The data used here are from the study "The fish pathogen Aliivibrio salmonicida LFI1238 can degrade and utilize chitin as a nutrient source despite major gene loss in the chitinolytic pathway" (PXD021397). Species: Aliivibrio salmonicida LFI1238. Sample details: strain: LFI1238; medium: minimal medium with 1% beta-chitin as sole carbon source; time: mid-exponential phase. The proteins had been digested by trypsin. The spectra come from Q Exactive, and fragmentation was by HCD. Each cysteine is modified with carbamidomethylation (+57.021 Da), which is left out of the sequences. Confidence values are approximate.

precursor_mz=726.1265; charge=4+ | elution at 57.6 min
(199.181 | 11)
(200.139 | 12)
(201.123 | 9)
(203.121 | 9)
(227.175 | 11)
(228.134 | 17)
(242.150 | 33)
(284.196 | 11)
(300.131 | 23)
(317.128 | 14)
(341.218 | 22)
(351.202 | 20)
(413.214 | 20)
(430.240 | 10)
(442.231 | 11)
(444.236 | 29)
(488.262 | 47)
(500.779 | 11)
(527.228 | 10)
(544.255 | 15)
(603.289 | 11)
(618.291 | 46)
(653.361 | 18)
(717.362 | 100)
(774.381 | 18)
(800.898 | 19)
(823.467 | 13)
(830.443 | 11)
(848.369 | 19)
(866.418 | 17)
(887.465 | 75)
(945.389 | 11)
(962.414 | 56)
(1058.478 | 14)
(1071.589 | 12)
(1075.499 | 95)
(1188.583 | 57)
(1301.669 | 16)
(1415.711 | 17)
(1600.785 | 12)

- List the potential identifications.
  M[+15.9949]KGDIGVIGLAVMGQNLILNMNDHGFK
Confidence in the match: secure

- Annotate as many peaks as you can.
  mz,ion
717.362,b7
1075.499,y9
887.465,b9
1188.583,y10
962.414,y8
488.262,y4
618.291,b6
242.150,int GLA
444.236,b9^2+
300.131,int GQN
341.218,int NLI
351.202,y3
413.214,int GQNL
848.369,y7
653.361,b7-CH4SO
1415.711,y12
228.134,int NL
866.418,y15^2+
1301.669,y11
317.128,int MGQ
1058.478,y9-NH3
823.467,b9-CH4SO
200.139,int NL-CO
1071.589,b11
1600.785,y14
284.196,int IGL
199.181,int LI-CO
603.289,y5
830.443,b8
227.175,int LI
945.389,y8-NH3
500.779,b10^2+

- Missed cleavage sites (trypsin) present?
  Total missed: 1 (after K2).

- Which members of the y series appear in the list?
  y3, y4, y5, y7, y8, y9, y10, y11, y12, y14 and y15.